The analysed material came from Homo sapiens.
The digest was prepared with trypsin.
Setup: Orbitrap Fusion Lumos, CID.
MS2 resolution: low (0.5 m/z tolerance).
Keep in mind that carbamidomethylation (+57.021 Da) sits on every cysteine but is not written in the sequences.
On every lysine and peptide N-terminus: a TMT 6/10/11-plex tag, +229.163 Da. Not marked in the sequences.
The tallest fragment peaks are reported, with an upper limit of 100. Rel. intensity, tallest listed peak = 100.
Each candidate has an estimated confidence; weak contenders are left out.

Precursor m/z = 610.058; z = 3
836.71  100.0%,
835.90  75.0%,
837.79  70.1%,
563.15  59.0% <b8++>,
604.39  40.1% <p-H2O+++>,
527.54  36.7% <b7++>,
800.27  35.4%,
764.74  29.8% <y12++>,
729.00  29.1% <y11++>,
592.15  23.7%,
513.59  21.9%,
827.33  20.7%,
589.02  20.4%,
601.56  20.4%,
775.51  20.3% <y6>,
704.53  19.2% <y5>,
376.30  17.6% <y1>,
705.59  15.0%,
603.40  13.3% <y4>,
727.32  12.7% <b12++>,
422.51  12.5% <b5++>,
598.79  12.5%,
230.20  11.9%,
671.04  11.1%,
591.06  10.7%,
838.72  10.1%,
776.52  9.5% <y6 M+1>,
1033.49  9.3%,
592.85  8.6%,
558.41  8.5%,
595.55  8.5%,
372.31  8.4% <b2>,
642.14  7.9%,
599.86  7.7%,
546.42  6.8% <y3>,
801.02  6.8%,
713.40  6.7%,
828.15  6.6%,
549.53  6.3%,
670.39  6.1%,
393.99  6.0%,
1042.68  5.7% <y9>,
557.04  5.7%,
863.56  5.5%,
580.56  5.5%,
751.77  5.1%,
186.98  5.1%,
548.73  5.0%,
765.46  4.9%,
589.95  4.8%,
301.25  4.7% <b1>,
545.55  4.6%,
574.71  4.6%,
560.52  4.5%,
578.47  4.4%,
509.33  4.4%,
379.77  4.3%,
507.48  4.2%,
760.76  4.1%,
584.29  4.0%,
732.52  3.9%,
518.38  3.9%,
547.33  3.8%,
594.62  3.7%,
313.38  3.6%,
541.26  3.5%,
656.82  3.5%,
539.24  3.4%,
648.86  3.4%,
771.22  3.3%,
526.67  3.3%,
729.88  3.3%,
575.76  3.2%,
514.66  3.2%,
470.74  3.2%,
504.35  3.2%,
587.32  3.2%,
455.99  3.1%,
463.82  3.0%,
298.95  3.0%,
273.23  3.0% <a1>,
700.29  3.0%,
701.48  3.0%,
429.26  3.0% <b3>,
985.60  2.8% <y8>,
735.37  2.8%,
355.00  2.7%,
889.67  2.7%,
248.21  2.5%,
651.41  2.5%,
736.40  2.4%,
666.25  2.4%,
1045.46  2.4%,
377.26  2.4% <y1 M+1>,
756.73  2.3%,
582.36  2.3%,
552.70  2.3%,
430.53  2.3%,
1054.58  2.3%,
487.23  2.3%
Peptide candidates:
1. AAGKGPLATGGIK, probability 99%
Modified residues: only the fixed ones; Chemical formula: C74[13C]12H149N18[15N]3O21; Intensity explained: 31%; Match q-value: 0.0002; Protein match: Translation machinery-associated protein 7 (TMA7, Q9Y2S6); Location: 47-59; Organism: Homo sapiens; Measured neutral mass: 1827.152 Da